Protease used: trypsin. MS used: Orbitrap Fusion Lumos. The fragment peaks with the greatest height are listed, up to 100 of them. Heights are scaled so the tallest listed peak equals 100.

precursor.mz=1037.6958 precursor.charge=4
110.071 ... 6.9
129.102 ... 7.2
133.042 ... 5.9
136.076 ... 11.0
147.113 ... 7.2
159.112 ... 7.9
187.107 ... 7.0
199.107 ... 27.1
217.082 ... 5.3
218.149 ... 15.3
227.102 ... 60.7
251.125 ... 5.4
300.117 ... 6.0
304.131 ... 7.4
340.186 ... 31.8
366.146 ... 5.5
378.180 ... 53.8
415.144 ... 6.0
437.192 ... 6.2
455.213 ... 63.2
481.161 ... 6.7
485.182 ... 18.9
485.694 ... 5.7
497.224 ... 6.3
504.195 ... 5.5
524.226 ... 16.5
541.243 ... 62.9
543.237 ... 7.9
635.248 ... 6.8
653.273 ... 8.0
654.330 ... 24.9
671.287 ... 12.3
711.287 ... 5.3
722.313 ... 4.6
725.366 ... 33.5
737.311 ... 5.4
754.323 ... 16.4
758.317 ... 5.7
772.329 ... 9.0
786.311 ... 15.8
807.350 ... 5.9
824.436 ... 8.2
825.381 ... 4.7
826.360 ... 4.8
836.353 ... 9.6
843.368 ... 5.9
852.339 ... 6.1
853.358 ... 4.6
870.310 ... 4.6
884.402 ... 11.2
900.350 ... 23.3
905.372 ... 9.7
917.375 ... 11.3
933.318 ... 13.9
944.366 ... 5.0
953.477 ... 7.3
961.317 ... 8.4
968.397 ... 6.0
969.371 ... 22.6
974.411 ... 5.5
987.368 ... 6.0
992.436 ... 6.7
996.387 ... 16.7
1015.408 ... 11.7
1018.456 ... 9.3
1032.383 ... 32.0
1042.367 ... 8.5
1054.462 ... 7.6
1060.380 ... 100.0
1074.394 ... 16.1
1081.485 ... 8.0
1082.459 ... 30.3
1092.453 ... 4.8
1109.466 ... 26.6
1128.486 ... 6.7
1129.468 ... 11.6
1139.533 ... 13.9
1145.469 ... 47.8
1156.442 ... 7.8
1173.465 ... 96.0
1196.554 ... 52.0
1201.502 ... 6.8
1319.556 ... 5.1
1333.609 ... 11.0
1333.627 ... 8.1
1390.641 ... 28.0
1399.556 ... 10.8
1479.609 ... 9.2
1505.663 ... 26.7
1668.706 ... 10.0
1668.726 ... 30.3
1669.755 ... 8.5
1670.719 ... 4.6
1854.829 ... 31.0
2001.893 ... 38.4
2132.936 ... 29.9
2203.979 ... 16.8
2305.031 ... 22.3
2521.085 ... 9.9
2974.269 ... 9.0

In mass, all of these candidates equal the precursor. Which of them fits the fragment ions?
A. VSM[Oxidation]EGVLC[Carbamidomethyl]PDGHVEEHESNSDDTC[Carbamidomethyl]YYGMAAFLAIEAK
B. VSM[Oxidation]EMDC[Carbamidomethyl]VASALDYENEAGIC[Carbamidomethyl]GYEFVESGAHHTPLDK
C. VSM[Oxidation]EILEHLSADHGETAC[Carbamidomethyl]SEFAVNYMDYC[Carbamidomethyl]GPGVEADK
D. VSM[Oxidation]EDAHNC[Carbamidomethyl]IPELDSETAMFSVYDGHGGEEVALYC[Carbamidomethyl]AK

Answer D: VSM[Oxidation]EDAHNC[Carbamidomethyl]IPELDSETAMFSVYDGHGGEEVALYC[Carbamidomethyl]AK. b and y ions matched to peaks: 4 for A, 2 for B, 5 for C and 28 for D.

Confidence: almost certain
Assigned peaks: 1060.38 [b9], 1173.47 [b10], 455.21 [int(PELD)], 541.24 [y4], 227.10 [int(PE)], 378.18 [y3], 1196.55 [y11], 1145.47 [a10], 2001.89 [y18], 725.37 [y6], 1032.38 [a9], 340.19 [int(IPE)], 1854.83 [y17], 1668.73 [y15], 2132.94 [y19], 1390.64 [y13], 199.11 [int(PE-28)], 1505.66 [y14], 1109.47 [b10-64], 654.33 [y5], 900.35 [b8], 2305.03 [y21], 2203.98 [y20], 996.39 [b9-64], 786.31 [b7], 218.15 [y2], 1139.53 [y10], 671.29 [int(PELDSE)], 884.40 [y16(2+)], 136.08 [imm Y], 1399.56 [b12], 2521.09 [y23], 836.35 [b8-64], 1042.37 [b9-18], 824.44 [y7], 1333.63 [y12], 159.11 [a2], 1156.44 [b10-17], 304.13 [int(TAM)], 953.48 [y8], 129.10 [y1-18], 147.11 [y1], 187.11 [b2], 110.07 [imm H], 992.44 [y27(3+)], 133.04 [imm C(cam)], 758.32 [a7], 366.15 [int(MFS)], 217.08 [int(SE)], 826.36 [y15-17(2+)], 722.31 [b7-64]